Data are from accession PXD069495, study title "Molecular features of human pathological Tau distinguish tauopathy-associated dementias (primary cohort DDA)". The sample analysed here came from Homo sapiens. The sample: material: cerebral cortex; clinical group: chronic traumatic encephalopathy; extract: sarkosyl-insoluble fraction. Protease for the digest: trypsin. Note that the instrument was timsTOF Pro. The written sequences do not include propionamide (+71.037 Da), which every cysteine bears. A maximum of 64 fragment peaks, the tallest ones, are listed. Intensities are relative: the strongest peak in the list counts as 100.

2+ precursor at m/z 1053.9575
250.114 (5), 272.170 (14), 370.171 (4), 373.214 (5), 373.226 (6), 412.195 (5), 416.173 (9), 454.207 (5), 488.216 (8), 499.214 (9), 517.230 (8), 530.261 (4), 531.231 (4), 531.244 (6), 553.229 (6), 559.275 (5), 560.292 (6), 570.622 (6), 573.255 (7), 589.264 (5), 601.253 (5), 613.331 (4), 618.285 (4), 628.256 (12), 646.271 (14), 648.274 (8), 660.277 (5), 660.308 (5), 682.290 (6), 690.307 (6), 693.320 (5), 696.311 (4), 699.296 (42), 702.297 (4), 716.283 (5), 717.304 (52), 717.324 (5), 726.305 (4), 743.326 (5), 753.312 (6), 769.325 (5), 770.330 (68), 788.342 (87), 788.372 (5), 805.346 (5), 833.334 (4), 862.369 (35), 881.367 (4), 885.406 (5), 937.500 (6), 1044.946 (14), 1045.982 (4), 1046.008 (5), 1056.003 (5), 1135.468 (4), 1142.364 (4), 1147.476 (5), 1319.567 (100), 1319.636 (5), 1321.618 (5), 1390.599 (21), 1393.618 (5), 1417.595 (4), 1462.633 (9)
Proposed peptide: SQEATEAAPSCVGDMADTPR
P(correct): 99%
Other contenders: -
Mods: only the fixed ones
Formula: C83H135N25O35S2
Explained intensity: 69%
Bond coverage: 13 of 19
Taxon: Homo sapiens
Order taken from the database: S1-A4, C11-V12, A16-D17, P19-R20
Interpreted peaks: {"1319.567": "y12", "788.342": "b8", "770.330": "b8-H2O", "717.304": "b7", "699.296": "b7-H2O", "862.369": "y8", "1390.599": "y13", "646.271": "b6", "1044.946": "parent-H2O++", "272.170": "y2", "628.256": "b6-H2O", "499.214": "b5-H2O", "416.173": "b4", "517.230": "b5", "559.275": "y5", "373.214": "y3", "885.406": "b9", "660.277": "y12++", "805.346": "y7", "1135.468": "y10", "1417.595": "b14"}